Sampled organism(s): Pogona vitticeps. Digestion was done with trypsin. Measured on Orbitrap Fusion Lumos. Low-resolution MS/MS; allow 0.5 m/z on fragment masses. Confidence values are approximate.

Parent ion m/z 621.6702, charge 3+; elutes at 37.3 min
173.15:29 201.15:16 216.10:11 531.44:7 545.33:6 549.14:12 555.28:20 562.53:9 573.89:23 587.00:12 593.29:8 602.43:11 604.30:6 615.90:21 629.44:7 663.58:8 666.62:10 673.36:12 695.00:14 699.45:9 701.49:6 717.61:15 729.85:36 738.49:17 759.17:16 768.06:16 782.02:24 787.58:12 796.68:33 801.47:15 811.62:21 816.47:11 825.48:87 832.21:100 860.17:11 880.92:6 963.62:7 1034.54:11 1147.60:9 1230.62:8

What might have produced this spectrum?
{"SLAGTTGKIATYHESAKK": "99%"}

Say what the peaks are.
173.15: a2, 201.15: b2, 545.33: y5-NH3, 555.28: y16^3+, 562.53: y5, 573.89: b12-H2O^2+, 615.90: prec-H2O^3+, 629.44: y11-H2O^2+, 699.45: y6, 717.61: y13^2+, 759.17: y14-H2O^2+ or b15^2+, 768.06: y14^2+, 787.58: y15-H2O^2+, 796.68: y15^2+, 832.21: y16^2+, 963.62: y8, 1034.54: y9, 1147.60: y10

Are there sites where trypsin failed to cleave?
Number missed: 2, directly after K8 and K17.

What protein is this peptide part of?
APC membrane recruitment protein 2 (AMER2, A0ABM5FWN8), residues 584 to 601.